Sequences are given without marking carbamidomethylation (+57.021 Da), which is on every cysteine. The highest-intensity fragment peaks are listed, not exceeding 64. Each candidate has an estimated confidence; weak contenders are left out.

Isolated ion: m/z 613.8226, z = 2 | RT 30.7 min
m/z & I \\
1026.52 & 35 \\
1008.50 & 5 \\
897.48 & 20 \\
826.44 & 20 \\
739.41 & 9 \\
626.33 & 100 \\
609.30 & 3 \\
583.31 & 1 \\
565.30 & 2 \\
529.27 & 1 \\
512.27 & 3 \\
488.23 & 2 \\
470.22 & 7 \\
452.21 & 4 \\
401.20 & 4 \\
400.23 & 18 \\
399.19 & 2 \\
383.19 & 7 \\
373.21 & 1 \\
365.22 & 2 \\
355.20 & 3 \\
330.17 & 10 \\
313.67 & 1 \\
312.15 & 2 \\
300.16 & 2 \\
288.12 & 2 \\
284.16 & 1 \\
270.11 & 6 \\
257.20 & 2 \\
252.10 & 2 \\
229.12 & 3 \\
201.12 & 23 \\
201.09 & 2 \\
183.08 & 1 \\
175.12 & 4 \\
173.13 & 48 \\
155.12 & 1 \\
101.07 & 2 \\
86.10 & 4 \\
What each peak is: 175.12 y1 +R; 400.23 y3 +PQ; 529.27 y4 +E; 626.33 y5 +P; 313.67 y5^2+; 739.41 y6 +I; 826.44 y7 +S; 897.48 y8 +A; 1026.52 y9 +E; 201.12 b2 +TV; 330.17 b3 +E; 401.20 b4 +A; 488.23 b5 +S; 609.30 y5-17; 1008.50 y9-18; 312.15 b3-18; 383.19 b4-18; 470.22 b5-18; 583.31 b6-18; 173.13 a2; 373.21 a4; 183.08 internal EA-18; 201.09 internal EA; 229.12 internal VE; 270.11 internal EAS-18; 288.12 internal EAS; 300.16 internal VEA; 452.21 internal PEPQ; 86.10 L/I immonium; 101.07 Q immonium
Best match: TVEASIPEPQR, confident, 99%
Modifications: none
Calculated mass: 1225.6303 Da
Mass error: +0.3 ppm
Intensity explained: 95%
Taxon: Sordaria macrospora

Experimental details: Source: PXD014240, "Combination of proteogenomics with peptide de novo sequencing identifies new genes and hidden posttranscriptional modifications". The material is from Sordaria macrospora. Conditions of this sample: strain: R19027 (wild type); genotype: wild type; genome: PRJNA391581; material: mycelium; time: 7 days; medium: BMM liquid medium; method: trypsin digestion, pH 8. Digestion: trypsin.